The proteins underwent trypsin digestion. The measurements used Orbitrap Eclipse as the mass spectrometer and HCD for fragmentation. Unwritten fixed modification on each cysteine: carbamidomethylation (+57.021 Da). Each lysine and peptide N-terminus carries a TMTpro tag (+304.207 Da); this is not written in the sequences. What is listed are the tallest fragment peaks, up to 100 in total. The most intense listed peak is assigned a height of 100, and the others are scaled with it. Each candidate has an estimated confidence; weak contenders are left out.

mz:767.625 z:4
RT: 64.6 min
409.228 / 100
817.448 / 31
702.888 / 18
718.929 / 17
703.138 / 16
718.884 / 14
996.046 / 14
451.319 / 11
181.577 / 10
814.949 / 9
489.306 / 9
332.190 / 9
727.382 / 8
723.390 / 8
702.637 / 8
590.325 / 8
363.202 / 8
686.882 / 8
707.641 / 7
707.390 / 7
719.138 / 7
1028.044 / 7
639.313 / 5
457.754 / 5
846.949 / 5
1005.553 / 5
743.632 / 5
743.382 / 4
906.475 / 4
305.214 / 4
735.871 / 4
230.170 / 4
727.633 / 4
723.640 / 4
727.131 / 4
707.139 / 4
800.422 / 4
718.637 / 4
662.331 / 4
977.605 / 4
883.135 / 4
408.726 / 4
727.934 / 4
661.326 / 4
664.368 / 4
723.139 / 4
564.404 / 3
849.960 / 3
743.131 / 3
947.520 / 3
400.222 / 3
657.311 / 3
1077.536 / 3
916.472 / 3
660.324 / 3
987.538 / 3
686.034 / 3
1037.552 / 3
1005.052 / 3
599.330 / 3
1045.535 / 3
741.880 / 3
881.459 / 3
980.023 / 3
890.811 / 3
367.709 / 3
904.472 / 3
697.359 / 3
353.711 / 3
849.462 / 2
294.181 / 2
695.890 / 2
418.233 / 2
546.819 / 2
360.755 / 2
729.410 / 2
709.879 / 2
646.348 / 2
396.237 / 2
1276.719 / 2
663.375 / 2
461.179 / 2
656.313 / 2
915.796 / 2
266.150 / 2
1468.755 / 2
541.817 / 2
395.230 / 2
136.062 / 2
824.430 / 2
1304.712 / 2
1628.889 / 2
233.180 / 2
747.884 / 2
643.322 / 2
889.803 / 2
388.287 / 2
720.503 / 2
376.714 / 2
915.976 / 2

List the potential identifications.
SRDAT[Phospho]PPVS[Phospho]PINM[Oxidation]EDQERIK
Reliability: firm
Not ruled out: -

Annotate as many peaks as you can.
294.181 [internal-PPV]; 305.214 [whole tag]; 332.190 [b3(2+)]; 360.755 [y3(2+)]; 367.709 [b4(2+)]; 409.228 [b5-H3PO4(2+)]; 451.319 [y1]; 457.754 [b6-H3PO4(2+)]; 461.179 [internal-PPVS[Phospho]]; 489.306 [y5(2+)]; 546.819 [y6(2+)]; 564.404 [y2]; 639.313 [b9-H3PO4(2+)]; 646.348 [b3-NH3]; 663.375 [b3]; 709.879 [y9-CH4SO(2+)]; 720.503 [y3]; 741.880 [y9(2+)]; 743.131 [prec-H3PO4(4+)]; 743.382 [prec-H3PO4(4+) M+1]; 743.632 [prec-H3PO4(4+) M+2]; 814.949 [y11-CH4SO(2+)]; 817.448 [b5-H3PO4]; 846.949 [y11(2+)]; 881.459 [y12-H3PO4(2+)]; 977.605 [y5]; 1028.044 [y15-H3PO4(2+)]; 1304.712 [y8-CH4SO]; 1628.889 [y11-CH4SO]

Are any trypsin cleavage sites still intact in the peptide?
missed=2; after R2 and R18.